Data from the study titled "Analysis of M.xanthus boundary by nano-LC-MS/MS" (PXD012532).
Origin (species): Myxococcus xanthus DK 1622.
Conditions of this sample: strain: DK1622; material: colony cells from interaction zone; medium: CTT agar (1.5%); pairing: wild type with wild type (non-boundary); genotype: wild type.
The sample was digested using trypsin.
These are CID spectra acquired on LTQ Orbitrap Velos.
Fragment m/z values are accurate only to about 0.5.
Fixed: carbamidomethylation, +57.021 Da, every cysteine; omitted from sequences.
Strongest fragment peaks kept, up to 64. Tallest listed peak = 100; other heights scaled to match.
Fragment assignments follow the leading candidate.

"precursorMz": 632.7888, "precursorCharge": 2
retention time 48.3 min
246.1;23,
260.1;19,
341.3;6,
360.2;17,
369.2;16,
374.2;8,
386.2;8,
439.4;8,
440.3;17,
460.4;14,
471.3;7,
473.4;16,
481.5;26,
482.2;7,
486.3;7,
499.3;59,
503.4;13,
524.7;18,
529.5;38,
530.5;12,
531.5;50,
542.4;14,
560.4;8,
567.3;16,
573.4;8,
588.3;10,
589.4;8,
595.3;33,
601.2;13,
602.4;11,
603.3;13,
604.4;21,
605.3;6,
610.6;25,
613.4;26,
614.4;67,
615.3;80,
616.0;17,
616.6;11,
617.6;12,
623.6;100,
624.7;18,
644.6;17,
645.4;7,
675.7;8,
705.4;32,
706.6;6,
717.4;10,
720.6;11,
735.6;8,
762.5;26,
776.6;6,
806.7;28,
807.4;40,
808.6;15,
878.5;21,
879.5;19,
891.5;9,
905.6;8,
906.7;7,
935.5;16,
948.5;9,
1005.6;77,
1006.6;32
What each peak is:
y(3) +GQR	360.2
y(4) +L	473.4
y(5) +M	604.4
y(7) +SA	762.5
y(8) +E	891.5
y(9) +G	948.5
y(10) +G	1005.6
b(2) +MQ	260.1
b(4) +GG	374.2
b(9)	905.6
b(5)-NH3	486.3
b(6)-NH3	573.4
b(5) or y(10)++	503.4
precursor-H2O++	623.6
y(5) isotope	605.3
y(10) isotope	1006.6
Top hit: MQGGESAMLGQR [0.99]
Mods: none
Formula: C49H85N17O18S2
Source protein: Chaperone protein ClpB (clpB, A0A7Y4IJ11)
Residues: 74-85
Protein's organism: Myxococcus xanthus
Precursor neutral mass: 1263.563 Da
Residues whose order the peaks leave open: M1-Q2, S6-A7, G10-R12